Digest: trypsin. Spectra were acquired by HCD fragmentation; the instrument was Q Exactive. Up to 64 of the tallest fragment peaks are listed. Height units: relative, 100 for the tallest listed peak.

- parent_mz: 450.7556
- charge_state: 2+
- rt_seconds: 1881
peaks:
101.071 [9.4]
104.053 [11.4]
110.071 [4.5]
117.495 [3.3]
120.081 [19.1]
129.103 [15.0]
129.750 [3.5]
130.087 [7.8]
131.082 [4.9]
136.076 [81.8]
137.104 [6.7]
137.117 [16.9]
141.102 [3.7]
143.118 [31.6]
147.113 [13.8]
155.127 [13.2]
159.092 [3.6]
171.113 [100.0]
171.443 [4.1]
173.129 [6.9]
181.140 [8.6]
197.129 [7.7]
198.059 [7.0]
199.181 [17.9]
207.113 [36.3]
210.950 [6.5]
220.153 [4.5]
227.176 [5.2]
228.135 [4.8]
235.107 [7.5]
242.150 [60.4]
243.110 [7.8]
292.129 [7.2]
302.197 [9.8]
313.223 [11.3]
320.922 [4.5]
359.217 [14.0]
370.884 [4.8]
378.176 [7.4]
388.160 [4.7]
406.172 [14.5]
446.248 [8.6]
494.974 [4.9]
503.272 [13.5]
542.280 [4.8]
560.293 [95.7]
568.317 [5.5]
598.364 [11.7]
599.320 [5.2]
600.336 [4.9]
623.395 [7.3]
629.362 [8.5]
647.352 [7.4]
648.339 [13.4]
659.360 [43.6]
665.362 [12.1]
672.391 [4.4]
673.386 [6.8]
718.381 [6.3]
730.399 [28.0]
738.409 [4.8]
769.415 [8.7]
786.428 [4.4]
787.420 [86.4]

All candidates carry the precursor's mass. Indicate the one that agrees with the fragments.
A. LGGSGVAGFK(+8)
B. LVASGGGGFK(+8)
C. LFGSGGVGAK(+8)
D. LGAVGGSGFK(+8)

D; LGAVGGSGFK(+8).

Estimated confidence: very strong
Matched peaks:
120.081 → imm F
137.117 → y(1)-H2O
143.118 → a(2)
155.127 → y(1)
171.113 → b(2)
228.135 → int GAV
242.150 → b(3)
292.129 → int SGF
302.197 → y(2)
359.217 → y(3)
446.248 → y(4)
503.272 → y(5)
542.280 → y(6)-H2O
560.293 → y(6)
599.320 → b(8)
659.360 → y(7)
730.399 → y(8)
769.415 → y(9)-H2O
787.420 → y(9)